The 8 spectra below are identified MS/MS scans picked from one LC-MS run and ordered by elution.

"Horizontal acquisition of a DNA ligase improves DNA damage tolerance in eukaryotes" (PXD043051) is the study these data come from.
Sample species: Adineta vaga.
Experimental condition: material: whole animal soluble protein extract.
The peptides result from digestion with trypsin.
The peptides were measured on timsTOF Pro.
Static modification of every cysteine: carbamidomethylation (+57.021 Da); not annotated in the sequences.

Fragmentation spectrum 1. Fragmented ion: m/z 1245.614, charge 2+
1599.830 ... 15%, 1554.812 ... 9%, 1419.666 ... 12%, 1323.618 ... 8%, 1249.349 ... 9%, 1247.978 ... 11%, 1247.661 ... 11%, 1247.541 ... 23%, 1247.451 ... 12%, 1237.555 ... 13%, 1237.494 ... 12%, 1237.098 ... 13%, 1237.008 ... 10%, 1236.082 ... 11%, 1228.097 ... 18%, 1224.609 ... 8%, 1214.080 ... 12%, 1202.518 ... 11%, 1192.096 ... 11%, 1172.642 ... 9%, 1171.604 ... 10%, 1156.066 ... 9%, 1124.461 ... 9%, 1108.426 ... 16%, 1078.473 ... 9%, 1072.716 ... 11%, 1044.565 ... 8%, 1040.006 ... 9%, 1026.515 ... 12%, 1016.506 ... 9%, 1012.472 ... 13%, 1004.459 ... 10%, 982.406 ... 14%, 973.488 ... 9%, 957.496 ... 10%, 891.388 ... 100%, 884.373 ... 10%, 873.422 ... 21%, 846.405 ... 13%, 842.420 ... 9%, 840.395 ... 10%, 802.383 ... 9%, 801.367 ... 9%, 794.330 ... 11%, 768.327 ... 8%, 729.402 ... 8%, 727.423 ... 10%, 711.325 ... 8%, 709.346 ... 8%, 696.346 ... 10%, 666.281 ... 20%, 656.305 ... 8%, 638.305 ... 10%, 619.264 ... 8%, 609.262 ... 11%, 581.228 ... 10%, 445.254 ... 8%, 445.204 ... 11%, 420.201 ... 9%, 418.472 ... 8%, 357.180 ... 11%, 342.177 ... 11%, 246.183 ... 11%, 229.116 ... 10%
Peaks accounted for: 666.281: y5, 794.330: y6 +Q, 891.388: y7 +P, 1004.459: y8 +I, 1419.666: y12, 342.177: b3 +INN, 802.383: b7, 873.422: b8 +A, 1599.830: b15, 1202.518: y10-NH3, 656.305: b6-NH3, 1237.098: precursor-NH3++, 445.204: internal PFEA
Putative IDs:
  INNSPFEAVVVTNTIPQEENM[Oxidation]K (confidence 90%)

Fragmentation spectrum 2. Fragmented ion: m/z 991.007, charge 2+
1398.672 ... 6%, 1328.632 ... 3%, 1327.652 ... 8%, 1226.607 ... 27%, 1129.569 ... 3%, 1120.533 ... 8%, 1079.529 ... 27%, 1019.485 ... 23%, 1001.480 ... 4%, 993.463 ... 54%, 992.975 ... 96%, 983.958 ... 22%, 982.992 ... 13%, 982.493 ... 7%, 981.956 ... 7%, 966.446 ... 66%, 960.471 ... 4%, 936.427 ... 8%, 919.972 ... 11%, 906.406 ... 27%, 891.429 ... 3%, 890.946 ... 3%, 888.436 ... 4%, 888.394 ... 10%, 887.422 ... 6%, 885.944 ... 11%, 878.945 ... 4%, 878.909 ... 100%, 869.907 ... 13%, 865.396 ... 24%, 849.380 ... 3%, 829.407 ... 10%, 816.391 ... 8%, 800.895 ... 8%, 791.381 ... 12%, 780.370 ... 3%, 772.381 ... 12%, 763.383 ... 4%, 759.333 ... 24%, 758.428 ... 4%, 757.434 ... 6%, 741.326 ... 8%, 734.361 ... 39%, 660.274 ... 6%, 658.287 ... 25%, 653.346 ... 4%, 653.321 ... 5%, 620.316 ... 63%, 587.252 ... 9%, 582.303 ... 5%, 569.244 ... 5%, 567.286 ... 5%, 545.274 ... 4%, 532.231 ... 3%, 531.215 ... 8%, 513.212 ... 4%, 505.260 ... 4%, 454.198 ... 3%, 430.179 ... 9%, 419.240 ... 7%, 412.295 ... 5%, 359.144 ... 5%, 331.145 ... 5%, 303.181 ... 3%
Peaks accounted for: 303.181: y3 +AGR, 620.316: y6 +PGY, 734.361: y7 +N, 865.396: y8 +M, 966.446: y9 +T, 1079.529: y10 +I, 1226.607: y11 +F, 829.407: y15++, 567.286: b5-H2O, 982.493: precursor-NH3++, 331.145: internal CAV, 430.179: internal PTCA, 982.992: precursor-NH3++ isotope
Putative IDs:
  LIPTCAVFITMNPGYAGR (confidence 90%)

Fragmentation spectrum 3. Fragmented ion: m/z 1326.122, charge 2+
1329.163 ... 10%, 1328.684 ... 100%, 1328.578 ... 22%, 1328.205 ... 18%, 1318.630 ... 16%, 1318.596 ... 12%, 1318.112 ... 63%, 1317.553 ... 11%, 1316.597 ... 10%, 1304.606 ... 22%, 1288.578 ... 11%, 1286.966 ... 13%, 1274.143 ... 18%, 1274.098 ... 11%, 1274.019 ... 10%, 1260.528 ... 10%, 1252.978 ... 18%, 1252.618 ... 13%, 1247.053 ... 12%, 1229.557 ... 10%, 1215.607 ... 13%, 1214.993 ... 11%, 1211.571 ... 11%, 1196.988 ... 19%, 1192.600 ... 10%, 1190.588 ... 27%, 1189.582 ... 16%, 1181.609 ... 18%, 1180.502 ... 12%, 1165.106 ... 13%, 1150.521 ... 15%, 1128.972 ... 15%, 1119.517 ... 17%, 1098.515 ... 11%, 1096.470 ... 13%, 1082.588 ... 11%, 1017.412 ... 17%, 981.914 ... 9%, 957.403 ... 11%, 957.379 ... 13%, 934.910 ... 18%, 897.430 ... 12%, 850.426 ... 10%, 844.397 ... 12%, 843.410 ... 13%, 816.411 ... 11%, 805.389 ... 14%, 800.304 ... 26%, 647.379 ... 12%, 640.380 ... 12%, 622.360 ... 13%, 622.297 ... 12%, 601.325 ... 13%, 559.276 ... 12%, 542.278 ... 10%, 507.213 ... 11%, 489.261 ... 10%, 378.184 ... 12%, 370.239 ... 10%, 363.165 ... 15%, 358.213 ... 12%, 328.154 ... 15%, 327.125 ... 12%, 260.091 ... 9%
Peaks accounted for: 358.213: y3 +NPK, 1189.582: y11, 1304.606: y12 +D, 559.276: b5, 843.410: b7 +FH, 1119.517: b9 +FE, 816.411: y7-H2O
Putative IDs:
  NLTETFHFEIDDPSGNSFIENPK (confidence 90%)

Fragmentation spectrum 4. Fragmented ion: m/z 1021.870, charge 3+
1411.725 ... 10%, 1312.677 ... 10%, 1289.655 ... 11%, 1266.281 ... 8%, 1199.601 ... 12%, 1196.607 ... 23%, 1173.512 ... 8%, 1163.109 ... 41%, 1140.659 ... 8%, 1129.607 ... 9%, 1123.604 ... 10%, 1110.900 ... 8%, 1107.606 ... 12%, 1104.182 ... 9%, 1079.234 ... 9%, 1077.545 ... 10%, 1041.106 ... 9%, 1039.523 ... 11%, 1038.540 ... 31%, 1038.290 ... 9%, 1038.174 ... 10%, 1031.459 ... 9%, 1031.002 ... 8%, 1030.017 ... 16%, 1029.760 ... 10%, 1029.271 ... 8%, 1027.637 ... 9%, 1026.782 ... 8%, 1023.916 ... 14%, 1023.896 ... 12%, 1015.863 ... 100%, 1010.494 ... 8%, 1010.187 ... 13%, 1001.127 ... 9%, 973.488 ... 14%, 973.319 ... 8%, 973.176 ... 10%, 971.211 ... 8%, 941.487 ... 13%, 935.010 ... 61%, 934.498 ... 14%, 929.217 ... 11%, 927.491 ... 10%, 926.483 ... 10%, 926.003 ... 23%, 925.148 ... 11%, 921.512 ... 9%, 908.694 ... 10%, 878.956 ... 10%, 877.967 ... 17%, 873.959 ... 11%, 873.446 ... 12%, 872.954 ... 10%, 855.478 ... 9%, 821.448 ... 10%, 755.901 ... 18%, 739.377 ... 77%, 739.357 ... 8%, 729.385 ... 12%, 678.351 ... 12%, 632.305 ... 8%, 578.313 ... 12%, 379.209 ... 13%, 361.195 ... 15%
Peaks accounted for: 739.377: y6, 1038.540: y9 +ALD, 1196.607: y11 +GT, 872.954: y16++, 1411.725: y25++, 941.487: y25+++, 379.209: b3 +QIH, 578.313: b5 +AQ, 877.967: b15++, 934.498: b16++ +I, 1163.109: b21++, 361.195: b3-H2O, 755.901: b13-NH3++, 926.003: b16-NH3++, 1015.863: precursor-H2O+++
Putative IDs:
  QIHAQEIEELKHANLIGTALDPSNFFK (confidence 90%)

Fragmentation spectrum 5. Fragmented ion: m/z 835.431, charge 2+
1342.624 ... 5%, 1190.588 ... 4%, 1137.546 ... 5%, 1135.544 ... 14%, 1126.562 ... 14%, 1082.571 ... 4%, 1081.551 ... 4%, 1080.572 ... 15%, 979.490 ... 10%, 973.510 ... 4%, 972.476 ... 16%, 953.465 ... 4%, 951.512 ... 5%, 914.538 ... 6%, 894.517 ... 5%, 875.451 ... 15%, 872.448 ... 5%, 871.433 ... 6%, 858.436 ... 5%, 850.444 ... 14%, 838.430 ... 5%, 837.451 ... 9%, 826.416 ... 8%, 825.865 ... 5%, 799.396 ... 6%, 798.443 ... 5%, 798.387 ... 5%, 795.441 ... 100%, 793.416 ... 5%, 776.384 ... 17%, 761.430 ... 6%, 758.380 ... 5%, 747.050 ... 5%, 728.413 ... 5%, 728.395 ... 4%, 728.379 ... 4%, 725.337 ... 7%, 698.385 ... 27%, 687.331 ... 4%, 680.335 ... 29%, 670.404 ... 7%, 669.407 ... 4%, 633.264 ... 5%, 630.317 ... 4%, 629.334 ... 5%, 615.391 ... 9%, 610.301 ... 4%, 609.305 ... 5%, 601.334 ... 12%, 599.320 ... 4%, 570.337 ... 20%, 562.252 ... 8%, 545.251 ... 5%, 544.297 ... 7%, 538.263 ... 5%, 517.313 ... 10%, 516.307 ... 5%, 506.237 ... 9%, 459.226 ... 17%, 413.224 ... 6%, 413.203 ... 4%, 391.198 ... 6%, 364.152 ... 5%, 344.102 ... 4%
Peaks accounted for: 391.198: y3 +SER, 538.263: y4 +F, 609.305: y5 +A, 680.335: y6 +A, 793.416: y7 +I, 850.444: y8 +G, 979.490: y9 +E, 1126.562: y10 +F, 1342.624: y12 +SE, 544.297: b5, 776.384: y7-NH3, 516.307: a5, 826.416: precursor-H2O++, 364.152: internal SEF
Putative IDs:
  LTLSEFEGIAAFSER (confidence 99%)

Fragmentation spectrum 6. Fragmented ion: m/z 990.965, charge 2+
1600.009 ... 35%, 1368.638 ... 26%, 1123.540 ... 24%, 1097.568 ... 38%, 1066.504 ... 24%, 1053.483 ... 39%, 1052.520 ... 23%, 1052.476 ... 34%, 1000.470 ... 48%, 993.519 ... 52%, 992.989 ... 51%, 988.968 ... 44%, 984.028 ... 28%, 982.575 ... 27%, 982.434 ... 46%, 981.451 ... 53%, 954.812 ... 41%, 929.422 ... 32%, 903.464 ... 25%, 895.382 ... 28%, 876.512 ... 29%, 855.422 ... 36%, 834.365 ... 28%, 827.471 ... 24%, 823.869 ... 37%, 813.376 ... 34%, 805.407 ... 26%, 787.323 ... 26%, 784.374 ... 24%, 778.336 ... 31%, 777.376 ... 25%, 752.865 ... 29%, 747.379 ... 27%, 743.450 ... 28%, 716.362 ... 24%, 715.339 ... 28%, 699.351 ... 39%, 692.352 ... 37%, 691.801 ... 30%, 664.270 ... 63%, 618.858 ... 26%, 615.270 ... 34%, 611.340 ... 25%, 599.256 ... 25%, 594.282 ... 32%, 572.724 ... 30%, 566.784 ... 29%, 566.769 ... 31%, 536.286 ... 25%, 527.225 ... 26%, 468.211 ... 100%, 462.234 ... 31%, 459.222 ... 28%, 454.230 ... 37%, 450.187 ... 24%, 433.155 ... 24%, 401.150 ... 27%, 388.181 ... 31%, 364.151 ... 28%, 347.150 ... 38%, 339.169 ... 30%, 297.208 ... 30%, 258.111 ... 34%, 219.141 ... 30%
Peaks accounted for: 664.270: y5, 339.169: b3 +[Gln->pyro-Glu]-QVQ, 468.211: b4 +E, 615.270: b5 +F, 813.376: y13-NH3++, 594.282: b10-NH3++, 895.382: b15-NH3++, 982.434: precursor-NH3++
Putative IDs:
  [Gln->pyro-Glu]-QVQEFKEAFNLMDQDR (confidence 90%)

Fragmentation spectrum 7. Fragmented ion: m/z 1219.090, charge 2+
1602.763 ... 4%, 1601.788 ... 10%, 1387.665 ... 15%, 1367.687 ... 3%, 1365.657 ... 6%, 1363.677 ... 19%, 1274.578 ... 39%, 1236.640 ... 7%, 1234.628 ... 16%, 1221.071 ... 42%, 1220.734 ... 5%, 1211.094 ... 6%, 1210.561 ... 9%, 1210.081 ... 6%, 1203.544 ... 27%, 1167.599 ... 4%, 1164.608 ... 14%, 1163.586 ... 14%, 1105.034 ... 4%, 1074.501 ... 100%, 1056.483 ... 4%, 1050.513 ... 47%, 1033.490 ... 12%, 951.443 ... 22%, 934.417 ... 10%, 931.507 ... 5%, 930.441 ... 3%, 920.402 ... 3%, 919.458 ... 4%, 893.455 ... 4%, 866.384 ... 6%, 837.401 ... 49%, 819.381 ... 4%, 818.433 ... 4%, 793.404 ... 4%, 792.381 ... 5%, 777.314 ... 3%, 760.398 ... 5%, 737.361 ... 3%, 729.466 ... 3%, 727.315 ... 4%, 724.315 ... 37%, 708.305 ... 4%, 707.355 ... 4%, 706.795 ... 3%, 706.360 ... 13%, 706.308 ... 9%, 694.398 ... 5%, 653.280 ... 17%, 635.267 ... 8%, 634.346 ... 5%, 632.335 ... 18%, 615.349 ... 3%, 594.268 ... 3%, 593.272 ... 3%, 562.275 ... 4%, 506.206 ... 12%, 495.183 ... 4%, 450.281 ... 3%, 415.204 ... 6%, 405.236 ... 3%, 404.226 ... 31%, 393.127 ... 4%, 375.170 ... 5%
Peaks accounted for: 404.226: y3 +TQR, 632.335: y5 +EV, 760.398: y6 +Q, 1074.501: y9 +PCG, 1203.544: y10 +E, 1274.578: y11 +A, 1387.665: y12 +L, 393.127: b3 +MTC, 506.206: b4 +L, 653.280: b5 +F, 724.315: b6 +A, 837.401: b7 +I, 951.443: b8 +N, 1050.513: b9 +V, 1163.586: b10 +L, 1234.628: b11 +A, 1363.677: b12 +E, 1056.483: y9-H2O, 593.272: y10-H2O++, 792.381: y14-NH3++, 635.267: b5-H2O, 706.308: b6-H2O, 934.417: b8-NH3, 1033.490: b9-NH3, 1602.763: b14-H2O, 1210.081: precursor-H2O++, 375.170: internal TCL
Putative IDs:
  MTCLFAINVLAEPCGQEVTQR (confidence 99%)

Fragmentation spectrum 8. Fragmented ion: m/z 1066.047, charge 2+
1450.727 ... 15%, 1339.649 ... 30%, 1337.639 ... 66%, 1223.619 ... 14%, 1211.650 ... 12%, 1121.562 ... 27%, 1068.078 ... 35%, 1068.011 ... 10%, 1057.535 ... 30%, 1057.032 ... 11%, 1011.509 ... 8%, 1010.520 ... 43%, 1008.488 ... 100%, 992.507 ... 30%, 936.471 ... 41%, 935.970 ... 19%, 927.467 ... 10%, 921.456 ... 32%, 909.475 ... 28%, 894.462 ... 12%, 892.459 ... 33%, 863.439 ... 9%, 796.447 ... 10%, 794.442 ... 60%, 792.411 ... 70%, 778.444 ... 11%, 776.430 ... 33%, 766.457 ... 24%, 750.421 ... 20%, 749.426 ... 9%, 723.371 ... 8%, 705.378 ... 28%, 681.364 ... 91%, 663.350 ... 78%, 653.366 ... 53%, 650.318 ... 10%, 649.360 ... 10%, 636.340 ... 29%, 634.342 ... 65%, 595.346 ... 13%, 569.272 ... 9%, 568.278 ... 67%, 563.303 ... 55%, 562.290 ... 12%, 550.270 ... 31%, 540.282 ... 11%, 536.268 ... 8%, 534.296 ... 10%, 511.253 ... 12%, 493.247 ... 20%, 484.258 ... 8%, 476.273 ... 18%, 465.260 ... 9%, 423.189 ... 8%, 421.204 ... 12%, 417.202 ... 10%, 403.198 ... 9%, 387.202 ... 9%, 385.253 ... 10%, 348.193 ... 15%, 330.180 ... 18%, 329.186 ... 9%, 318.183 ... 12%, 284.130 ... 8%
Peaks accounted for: 476.273: y4, 563.303: y5 +S, 634.342: y6 +A, 705.378: y7 +A, 792.411: y8 +S, 921.456: y9 +E, 1008.488: y10 +S, 1121.562: y11 +L, 1337.639: y13 +DT, 1450.727: y14 +I, 892.459: y17++ +YGL, 935.970: y18++ +S, 992.507: y19++ +L, 348.193: b3 +FLS, 511.253: b4 +Y, 568.278: b5 +G, 681.364: b6 +L, 794.442: b7 +I, 909.475: b8 +D, 1010.520: b9 +T, 927.467: y18-NH3++, 330.180: b3-H2O, 493.247: b4-H2O, 550.270: b5-H2O, 663.350: b6-H2O, 776.430: b7-H2O, 540.282: a5, 653.366: a6, 1057.032: precursor-H2O++, 1057.535: precursor-NH3++, 417.202: internal DTLS, 936.471: y18++ isotope
Putative IDs:
  FLSYGLIDTLSESAASTIDK (confidence 99%)